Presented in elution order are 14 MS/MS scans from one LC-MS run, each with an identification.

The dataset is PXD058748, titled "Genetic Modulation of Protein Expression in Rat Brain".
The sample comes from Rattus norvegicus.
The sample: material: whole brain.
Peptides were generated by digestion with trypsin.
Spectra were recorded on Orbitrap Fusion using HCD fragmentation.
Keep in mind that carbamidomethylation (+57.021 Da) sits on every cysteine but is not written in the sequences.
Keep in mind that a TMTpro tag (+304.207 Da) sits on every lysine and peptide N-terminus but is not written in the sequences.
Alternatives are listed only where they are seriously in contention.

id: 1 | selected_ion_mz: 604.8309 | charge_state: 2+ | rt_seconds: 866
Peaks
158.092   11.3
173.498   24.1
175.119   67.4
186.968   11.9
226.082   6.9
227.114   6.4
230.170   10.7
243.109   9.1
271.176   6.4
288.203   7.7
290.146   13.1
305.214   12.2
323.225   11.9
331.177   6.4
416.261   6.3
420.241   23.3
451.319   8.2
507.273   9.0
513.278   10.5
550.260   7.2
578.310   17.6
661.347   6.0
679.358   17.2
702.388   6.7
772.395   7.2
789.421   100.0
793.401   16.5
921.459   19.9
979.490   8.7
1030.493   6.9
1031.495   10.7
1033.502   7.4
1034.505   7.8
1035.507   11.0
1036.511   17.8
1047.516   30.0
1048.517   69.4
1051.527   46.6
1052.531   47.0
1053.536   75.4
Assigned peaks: {"y1 +R": 175.119, "y2 +I": 288.203, "y3 +Q": 416.261, "y6 +ATN": 702.388, "y7 +S": 789.421, "b1 +D": 420.241, "b2 +S": 507.273, "b3 +A": 578.310, "b4 +T": 679.358, "b5 +N": 793.401, "b6 +Q": 921.459, "y1-NH3": 158.092, "y2-NH3": 271.176, "y4-NH3": 513.278, "y7-NH3": 772.395, "b4-H2O": 661.347, "int NQ": 243.109, "cleaved tag": 305.214}
Proposed peptide: DSATNQIR (very high)

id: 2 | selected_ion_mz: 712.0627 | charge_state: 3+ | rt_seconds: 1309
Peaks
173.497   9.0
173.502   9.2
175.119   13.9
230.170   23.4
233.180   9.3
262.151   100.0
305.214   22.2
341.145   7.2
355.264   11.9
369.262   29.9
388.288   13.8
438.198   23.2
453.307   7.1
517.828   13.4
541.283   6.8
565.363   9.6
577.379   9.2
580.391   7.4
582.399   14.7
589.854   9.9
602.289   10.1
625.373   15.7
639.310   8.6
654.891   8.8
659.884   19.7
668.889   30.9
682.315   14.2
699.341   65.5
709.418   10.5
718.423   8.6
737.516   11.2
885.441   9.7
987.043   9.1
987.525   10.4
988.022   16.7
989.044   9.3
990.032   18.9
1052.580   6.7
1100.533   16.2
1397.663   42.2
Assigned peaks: {"y1 +R": 175.119, "y2 +S": 262.151, "y5 +PQD": 602.289, "y6 +P": 699.341, "y8 +SV": 885.441, "y11 +SGA": 1100.533, "y14 +PAE": 1397.663, "b1 +K": 737.516, "b1(2+)": 369.262, "b3(2+) +PA": 453.307, "b4(2+) +E": 517.828, "b6(2+) +SG": 589.854, "b7(2+) +A": 625.373, "b8(2+) +S": 668.889, "b9(2+) +V": 718.423, "y6-NH3": 682.315, "b8-H2O(2+)": 659.884, "b9-H2O(2+)": 709.418, "int PQD": 341.145, "int PPQD": 438.198, "cleaved tag": 305.214}
Proposed peptide: KPAESGASVPPQDSR (very high)

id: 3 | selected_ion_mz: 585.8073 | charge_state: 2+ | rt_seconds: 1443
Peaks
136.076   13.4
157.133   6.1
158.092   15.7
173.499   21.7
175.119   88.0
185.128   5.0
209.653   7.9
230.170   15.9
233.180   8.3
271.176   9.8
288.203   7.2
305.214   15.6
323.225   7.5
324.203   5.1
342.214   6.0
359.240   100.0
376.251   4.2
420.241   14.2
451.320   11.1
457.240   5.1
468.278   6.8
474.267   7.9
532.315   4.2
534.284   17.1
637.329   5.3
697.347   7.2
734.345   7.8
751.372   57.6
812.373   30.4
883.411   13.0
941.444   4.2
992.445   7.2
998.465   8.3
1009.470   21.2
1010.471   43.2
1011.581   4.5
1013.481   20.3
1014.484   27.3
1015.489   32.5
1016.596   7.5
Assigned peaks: {"y1 +R": 175.119, "y2 +L": 288.203, "y3 +A": 359.240, "y4 +D": 474.267, "y5 +Y": 637.329, "y6 +N": 751.372, "b1 +D": 420.241, "b2 +N": 534.284, "b3 +Y": 697.347, "b4 +D": 812.373, "b5 +A": 883.411, "y1-NH3": 158.092, "y2-NH3": 271.176, "y3-NH3": 342.214, "y4-NH3": 457.240, "y6-NH3": 734.345, "int AL-CO": 157.133, "int AL": 185.128, "imm Y": 136.076, "cleaved tag": 305.214}
Proposed peptide: DNYDALR (very high)

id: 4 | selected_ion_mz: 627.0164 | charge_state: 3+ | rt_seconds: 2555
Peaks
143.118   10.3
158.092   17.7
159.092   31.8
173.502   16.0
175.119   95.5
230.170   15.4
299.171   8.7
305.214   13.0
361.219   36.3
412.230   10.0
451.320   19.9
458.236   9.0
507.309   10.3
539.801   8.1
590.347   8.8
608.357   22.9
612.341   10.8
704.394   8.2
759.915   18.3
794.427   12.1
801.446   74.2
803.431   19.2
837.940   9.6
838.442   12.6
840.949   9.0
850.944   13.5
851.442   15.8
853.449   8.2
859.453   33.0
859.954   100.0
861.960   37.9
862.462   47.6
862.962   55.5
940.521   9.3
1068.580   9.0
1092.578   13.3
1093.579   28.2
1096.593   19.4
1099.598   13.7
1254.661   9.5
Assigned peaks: {"y1 +R": 175.119, "y3 +SV": 361.219, "y6 +TLE": 704.394, "y7 +P": 801.446, "b2 +TT": 507.309, "b3 +T": 608.357, "b6(2+) +WQR": 539.801, "b10(2+)": 759.915, "b11(2+) +S": 803.431, "y1-NH3": 158.092, "y8-NH3": 940.521, "y9-NH3": 1068.580, "y10-NH3": 1254.661, "b3-H2O": 590.347, "imm W": 159.092, "cleaved tag": 305.214}
Proposed peptide: TTTWQRPTLESVR (very high)

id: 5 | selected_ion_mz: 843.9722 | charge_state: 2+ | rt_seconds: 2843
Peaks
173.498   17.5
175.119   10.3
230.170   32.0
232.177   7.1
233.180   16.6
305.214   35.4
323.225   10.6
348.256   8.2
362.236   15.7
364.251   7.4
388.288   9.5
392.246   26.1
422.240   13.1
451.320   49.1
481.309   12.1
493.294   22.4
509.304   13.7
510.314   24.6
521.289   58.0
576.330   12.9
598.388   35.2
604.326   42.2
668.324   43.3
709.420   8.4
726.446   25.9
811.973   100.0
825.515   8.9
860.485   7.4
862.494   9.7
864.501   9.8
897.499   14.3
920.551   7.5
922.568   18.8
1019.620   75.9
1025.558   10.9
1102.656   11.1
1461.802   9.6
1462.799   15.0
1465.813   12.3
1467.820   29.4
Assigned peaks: {"y1 +K": 451.320, "y2 +F": 598.388, "y3 +Q": 726.446, "y4 +V": 825.515, "y5 +P": 922.568, "y6 +P": 1019.620, "y6(2+)": 510.314, "b1 +S": 392.246, "b2 +E": 521.289, "b3 +M[+15.9949]": 668.324, "y3-NH3": 709.420, "y7-CH4SO": 1102.656, "b3-CH4SO": 604.326, "b6-CH4SO": 897.499, "b7-CH4SO": 1025.558, "a1": 364.251, "a2": 493.294, "p-CH4SO(2+)": 811.973, "int PPVQ": 422.240, "cleaved tag": 305.214}
Proposed peptide: SEM[+15.9949]PPVQFK (very high)

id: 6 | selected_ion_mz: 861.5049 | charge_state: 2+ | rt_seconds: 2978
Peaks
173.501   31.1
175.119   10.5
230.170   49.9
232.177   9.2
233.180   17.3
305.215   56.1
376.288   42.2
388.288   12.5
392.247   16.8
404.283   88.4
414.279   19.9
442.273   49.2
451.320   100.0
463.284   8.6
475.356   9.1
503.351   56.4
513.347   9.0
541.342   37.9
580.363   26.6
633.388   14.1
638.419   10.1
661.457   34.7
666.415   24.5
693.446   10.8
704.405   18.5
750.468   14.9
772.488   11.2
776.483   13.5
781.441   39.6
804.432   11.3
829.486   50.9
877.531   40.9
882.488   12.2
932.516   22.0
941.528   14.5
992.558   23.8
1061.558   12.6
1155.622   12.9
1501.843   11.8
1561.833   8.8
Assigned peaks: {"y1 +K": 451.320, "y3 +PI": 661.457, "b1 +H": 442.273, "b2 +V": 541.342, "b3 +Y": 704.405, "b5 +LD": 932.516, "b6 +E": 1061.558, "y4-H2O": 772.488, "a1": 414.279, "a2": 513.347, "cleaved tag": 305.215}
Proposed peptide: HVYLDEPIK (very high)
Apparently also in the isolation window: VVYDTM[+15.9949]IEK (2+, m/z 861.49): b2 503.351, y2 580.363, b3 666.415, y3 693.446, b4 781.441, b5 882.488, y5 941.528

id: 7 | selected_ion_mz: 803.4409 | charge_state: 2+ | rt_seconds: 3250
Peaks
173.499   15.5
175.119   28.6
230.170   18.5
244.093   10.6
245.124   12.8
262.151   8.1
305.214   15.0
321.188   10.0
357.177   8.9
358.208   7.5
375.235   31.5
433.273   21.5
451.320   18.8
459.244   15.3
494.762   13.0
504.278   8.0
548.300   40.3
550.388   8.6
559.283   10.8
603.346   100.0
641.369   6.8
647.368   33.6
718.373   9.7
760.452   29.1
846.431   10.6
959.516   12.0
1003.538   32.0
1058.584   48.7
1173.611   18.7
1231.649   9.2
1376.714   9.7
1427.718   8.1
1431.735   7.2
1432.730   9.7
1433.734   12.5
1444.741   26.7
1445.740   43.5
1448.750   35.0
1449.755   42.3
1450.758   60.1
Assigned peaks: {"y1 +R": 175.119, "y2 +S": 262.151, "y3 +I": 375.235, "y4 +E": 504.278, "y5 +V": 603.346, "y6 +D": 718.373, "y7 +Q": 846.431, "y8 +I": 959.516, "y9 +V": 1058.584, "y10 +D": 1173.611, "b1 +Q": 433.273, "b2 +D": 548.300, "b3 +V": 647.368, "b4 +I": 760.452, "b6 +QD": 1003.538, "b8 +VE": 1231.649, "y2-NH3": 245.124, "y3-NH3": 358.208, "int QD": 244.093, "int IQD": 357.177, "cleaved tag": 305.214}
Proposed peptide: QDVIQDVEISR (very high)

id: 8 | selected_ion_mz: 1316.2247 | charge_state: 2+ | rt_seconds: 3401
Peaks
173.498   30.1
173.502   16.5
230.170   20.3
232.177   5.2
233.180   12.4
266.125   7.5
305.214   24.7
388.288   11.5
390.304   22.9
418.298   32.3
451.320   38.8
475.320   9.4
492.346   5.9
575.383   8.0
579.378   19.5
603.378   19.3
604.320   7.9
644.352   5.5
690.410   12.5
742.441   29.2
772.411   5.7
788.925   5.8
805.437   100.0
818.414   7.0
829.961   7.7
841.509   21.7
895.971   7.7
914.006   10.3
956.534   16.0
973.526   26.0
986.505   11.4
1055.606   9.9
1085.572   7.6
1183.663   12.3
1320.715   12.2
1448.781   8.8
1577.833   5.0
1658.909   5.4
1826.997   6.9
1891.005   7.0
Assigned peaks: {"y1 +K": 451.320, "y2 +Q": 579.378, "y3 +Y": 742.441, "y4 +V": 841.509, "y5 +D": 956.534, "y6 +V": 1055.606, "y8 +HQ": 1320.715, "y11 +PLQ": 1658.909, "y11(2+)": 829.961, "y13 +PA": 1826.997, "y13(2+)": 914.006, "b1 +L": 418.298, "b2 +G": 475.320, "b3 +Q": 603.378, "b4 +S": 690.410, "b5 +D": 805.437, "b7 +PA": 973.526, "b9 +PL": 1183.663, "b11 +QH": 1448.781, "b12(2+) +Q": 788.925, "b14(2+) +VD": 895.971, "a1": 390.304, "a3": 575.383, "int QH": 266.125, "int PLQHQ": 604.320, "int PAPLQH": 644.352, "cleaved tag": 305.214}
Proposed peptide: LGQSDPAPLQHQVDVYQK (very high)

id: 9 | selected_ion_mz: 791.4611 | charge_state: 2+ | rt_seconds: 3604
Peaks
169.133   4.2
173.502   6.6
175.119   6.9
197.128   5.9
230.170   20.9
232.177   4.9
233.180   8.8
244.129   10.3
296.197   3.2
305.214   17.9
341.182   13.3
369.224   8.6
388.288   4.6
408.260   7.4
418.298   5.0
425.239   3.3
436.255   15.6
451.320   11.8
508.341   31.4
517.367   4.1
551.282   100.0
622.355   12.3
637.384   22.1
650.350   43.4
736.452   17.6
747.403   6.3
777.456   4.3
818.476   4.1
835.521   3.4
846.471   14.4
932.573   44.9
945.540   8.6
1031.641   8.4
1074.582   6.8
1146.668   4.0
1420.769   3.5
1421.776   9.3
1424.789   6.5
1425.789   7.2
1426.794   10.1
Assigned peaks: {"y1 +K": 451.320, "y2 +G": 508.341, "y3 +E": 637.384, "y4 +V": 736.452, "y5 +V": 835.521, "y6 +P": 932.573, "y7 +V": 1031.641, "y8 +D": 1146.668, "b1 +M": 436.255, "b2 +D": 551.282, "b3 +V": 650.350, "b4 +P": 747.403, "b5 +V": 846.471, "b6 +V": 945.540, "b7 +E": 1074.582, "a1": 408.260, "a3": 622.355, "a5": 818.476, "int VP-CO": 169.133, "int VP": 197.128, "int VPV": 296.197, "int PVVE": 425.239, "cleaved tag": 305.214}
Proposed peptide: MDVPVVEGK (very high)

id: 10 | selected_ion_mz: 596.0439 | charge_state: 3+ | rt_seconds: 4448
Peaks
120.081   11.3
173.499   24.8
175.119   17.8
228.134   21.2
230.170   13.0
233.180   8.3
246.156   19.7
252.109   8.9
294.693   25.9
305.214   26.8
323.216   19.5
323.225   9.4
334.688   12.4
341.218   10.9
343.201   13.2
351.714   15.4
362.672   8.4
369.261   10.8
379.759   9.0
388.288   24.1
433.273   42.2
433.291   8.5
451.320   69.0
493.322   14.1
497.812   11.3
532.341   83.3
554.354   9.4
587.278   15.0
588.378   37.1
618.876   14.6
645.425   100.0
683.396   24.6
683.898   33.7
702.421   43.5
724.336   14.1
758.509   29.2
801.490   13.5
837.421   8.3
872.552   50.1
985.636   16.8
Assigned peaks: {"y1 +K": 451.320, "y2 +H": 588.378, "y2(2+)": 294.693, "y3 +N": 702.421, "y3(2+)": 351.714, "y4 +V": 801.490, "b1 +Q": 433.273, "b2 +V": 532.341, "b3 +I": 645.425, "b4 +I": 758.509, "b5 +N": 872.552, "b6 +L": 985.636, "y3-NH3(2+)": 343.201, "int IN": 228.134, "int NH": 252.109, "int IIN": 341.218, "cleaved tag": 305.214}
Proposed peptide: QVIINLVNHK (very high)

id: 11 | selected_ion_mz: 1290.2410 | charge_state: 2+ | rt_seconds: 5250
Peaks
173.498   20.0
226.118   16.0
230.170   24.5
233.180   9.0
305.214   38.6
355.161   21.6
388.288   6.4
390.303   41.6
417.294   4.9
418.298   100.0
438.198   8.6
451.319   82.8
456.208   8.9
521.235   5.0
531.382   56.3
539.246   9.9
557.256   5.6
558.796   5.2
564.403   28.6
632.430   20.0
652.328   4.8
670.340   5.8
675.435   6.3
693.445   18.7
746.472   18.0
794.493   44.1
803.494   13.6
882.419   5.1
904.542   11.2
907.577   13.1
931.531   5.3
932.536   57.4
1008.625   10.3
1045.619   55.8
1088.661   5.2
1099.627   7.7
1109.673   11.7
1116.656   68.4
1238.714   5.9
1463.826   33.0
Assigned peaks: {"y1 +K": 451.319, "y2 +I": 564.403, "y3 +E": 693.445, "y4 +T": 794.493, "y5 +I": 907.577, "y6 +T": 1008.625, "y7 +T": 1109.673, "y8 +E": 1238.714, "y10 +PQ": 1463.826, "b1 +I": 418.298, "b2 +I": 531.382, "b3 +T": 632.430, "b4 +N": 746.472, "b5 +G": 803.494, "b6 +E": 932.536, "b7 +L": 1045.619, "b8 +A": 1116.656, "y3-H2O": 675.435, "b8-NH3": 1099.627, "a1": 390.303, "a6": 904.542, "a8": 1088.661, "int PQ": 226.118, "int PQE": 355.161, "int PQET": 456.208, "int PQETT": 557.256, "int PQETTI": 670.340, "cleaved tag": 305.214}
Proposed peptide: IITNGELAPQETTITEIK (very high)

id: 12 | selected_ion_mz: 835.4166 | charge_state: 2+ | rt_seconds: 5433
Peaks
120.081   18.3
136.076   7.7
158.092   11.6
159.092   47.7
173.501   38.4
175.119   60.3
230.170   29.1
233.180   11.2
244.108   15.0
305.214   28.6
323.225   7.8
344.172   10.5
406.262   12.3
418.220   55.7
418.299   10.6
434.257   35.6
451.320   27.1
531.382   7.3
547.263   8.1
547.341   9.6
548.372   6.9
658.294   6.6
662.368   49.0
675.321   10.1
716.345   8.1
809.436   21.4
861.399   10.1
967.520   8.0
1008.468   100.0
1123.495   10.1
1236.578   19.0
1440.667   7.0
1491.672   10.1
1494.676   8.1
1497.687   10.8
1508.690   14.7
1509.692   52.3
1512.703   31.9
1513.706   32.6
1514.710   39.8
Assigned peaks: {"y1 +R": 175.119, "y3 +GW": 418.220, "y4 +E": 547.263, "y5 +Q": 675.321, "y6 +W": 861.399, "y7 +F": 1008.468, "y8 +D": 1123.495, "y9 +L": 1236.578, "b1 +E": 434.257, "b2 +L": 547.341, "b3 +D": 662.368, "b4 +F": 809.436, "y1-NH3": 158.092, "y2-NH3": 344.172, "y5-NH3": 658.294, "a1": 406.262, "int GW": 244.108, "imm F": 120.081, "imm W": 159.092, "cleaved tag": 305.214}
Proposed peptide: ELDFWQEGWR (very high)

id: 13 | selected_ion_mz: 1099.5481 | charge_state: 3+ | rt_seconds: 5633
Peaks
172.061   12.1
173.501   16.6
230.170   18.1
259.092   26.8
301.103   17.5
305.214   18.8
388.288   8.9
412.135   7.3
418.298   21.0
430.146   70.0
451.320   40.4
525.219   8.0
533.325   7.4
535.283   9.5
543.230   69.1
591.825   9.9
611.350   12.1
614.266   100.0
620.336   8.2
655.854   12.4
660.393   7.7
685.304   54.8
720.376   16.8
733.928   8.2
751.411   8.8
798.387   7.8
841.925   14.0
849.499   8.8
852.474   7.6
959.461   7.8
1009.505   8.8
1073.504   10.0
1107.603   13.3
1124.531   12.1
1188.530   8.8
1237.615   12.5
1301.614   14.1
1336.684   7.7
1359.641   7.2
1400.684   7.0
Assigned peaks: {"y15": 1359.641, "b1 +L": 418.298, "b7(2+)": 535.283, "b8(2+) +L": 591.825, "b9(2+) +G": 620.336, "b10(2+) +A": 655.854, "b11(2+) +E": 720.376, "b13(2+) +WG": 841.925, "cleaved tag": 305.214}
Proposed peptide: LHQGAEELGAEWGALAGAAQACGEAVAAAGR (high)

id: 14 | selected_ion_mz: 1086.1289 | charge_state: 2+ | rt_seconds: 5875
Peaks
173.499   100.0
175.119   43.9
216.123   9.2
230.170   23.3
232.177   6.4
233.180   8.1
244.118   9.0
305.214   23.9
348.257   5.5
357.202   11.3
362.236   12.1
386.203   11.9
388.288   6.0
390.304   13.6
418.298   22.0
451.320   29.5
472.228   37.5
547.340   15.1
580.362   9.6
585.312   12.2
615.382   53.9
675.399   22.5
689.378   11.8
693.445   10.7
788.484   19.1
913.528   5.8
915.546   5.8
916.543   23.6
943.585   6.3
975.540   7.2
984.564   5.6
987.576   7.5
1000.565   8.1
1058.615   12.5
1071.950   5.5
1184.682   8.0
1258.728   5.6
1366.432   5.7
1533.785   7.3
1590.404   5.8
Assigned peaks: {"y1 +K": 451.320, "y2 +E": 580.362, "y3 +L": 693.445, "y5 +GY": 913.528, "y6 +S": 1000.565, "y8 +AL": 1184.682, "b1 +L": 418.298, "b2 +E": 547.340, "b3 +Q": 675.399, "b4 +L": 788.484, "b5 +Q": 916.543, "b6 +A": 987.576, "b7 +A": 1058.615, "b9 +LS": 1258.728, "a1": 390.304, "cleaved tag": 305.214}
Proposed peptide: LEQLQAALSGYLEK (very high)